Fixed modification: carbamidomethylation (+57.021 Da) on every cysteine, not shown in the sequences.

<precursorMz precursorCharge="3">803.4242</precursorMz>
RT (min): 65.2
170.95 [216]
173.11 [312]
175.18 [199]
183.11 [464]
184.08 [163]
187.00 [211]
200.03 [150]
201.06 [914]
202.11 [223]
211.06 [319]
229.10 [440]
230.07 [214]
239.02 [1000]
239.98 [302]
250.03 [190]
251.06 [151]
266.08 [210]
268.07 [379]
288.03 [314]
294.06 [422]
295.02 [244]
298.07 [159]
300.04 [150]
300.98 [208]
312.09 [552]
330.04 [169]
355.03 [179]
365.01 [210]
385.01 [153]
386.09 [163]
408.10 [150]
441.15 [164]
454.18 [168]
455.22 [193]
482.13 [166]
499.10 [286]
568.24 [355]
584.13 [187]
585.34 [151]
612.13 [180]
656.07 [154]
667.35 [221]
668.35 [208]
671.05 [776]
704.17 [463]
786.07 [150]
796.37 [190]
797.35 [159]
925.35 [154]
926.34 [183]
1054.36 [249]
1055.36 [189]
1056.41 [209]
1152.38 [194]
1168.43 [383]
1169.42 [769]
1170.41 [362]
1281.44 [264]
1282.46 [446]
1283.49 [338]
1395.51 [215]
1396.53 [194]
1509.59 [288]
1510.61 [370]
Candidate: EVTVSPTSVNLINEEEVGAHKR - 90%
Mods: none
Molecular formula: C102H170N30O37
Monoisotopic mass: 2407.2343 Da
Source protein: Uncharacterized protein ORF94 (ORF94, F1D1B6)
Location: 40-61
Neutral mass: 2407.251 Da
Order taken from the database: E1-V2, V4-L11, G18-K21
What each peak is: a2 (201.06) | b3-H2O (312.09) | b2 (229.10) | y10 (1168.43) | y5 (568.24) | b2-H2O (211.06) | y11 (1281.44) | y9 (1054.36) | y6 (667.35) | y1 (175.18) | y7 (796.37) | y9 isotope (1055.36) | b3 (330.04) | y8 (925.35)

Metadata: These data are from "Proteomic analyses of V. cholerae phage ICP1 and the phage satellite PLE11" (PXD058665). Organisms in this study: Vibrio cholerae O1 biovar El Tor str. N16961 and Vibrio phage ICP1_2006_E. Peptides were produced with trypsin as the protease. Instrument: Orbitrap Fusion Lumos, HCD. MS2 resolution: low (0.5 m/z tolerance).